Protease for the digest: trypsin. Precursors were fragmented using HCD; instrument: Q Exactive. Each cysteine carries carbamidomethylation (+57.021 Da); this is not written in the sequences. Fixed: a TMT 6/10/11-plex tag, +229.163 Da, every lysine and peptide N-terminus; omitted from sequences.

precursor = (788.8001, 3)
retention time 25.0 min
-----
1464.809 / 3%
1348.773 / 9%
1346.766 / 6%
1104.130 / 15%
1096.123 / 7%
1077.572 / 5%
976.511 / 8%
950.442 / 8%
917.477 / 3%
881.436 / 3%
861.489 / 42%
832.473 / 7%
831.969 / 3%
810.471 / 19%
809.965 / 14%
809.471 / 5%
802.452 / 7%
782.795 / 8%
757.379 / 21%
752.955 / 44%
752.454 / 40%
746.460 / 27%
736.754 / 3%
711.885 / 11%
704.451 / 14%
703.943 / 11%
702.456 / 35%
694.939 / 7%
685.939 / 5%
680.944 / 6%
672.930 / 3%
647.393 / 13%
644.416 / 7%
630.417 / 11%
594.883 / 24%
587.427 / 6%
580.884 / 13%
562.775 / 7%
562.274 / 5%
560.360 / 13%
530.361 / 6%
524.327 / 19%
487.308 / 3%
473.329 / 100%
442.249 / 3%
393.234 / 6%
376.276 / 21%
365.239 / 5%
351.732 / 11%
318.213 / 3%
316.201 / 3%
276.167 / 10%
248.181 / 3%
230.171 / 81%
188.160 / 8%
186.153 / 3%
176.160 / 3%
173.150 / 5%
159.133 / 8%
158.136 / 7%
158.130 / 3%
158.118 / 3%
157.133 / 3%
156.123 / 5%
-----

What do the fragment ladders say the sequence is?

The neutral mass calculated from the precursor m/z 788.8001 and charge 3+ is 2363.378 Da.

y series | from C-terminus | start H2O + H+ (19.018):
y1 376.276: +357.258 = K(+229.16)
y2 473.329: +97.053 = P
y3 560.360: +87.031 = S
y4 647.393: +87.033 = S
y5 746.460: +99.067 = V
y6 861.489: +115.029 = D
y7 976.511: +115.022 = D
y8 1077.572: +101.061 = T
Gap between the last y ion and the whole peptide (MH+): 1286.81 = an unresolved gap

b ladder, read from the N-terminal end, beginning with a proton (1.007):
b1 587.427: +586.420 = K(+229.16) with the terminal +229.16
b2 702.456: +115.029 = D

Between the cleavages of b 702.456 and y 1077.572, by the precursor mass: 585.37 = an unresolved gap

Together the steps give KD(585.37 Da)TDDVSSPK, with each open stretch written as its mass.

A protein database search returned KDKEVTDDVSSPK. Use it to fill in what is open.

K[+229.1629]EV weighs 585.369, for the gap of 585.37.
Total: 2363.372 Da calculated, 2363.378 Da from the precursor.

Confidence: 99%
Peak annotations: {"230.171": "cleaved tag", "351.732": "b2(2+)", "376.276": "y1", "473.329": "y2", "487.308": "int. KE", "530.361": "b3(2+)", "560.360": "y3", "587.427": "b1", "594.883": "b4(2+)", "644.416": "b5(2+)", "647.393": "y4", "685.939": "b6-18(2+)", "694.939": "b6(2+)", "702.456": "b2", "746.460": "y5", "752.454": "b7(2+)", "752.955": "b7(2+) 13C", "782.795": "precursor-18(3+)", "809.965": "b8(2+)", "810.471": "b8(2+) 13C", "831.969": "y11(2+)", "861.489": "y6", "976.511": "y7", "1077.572": "y8"}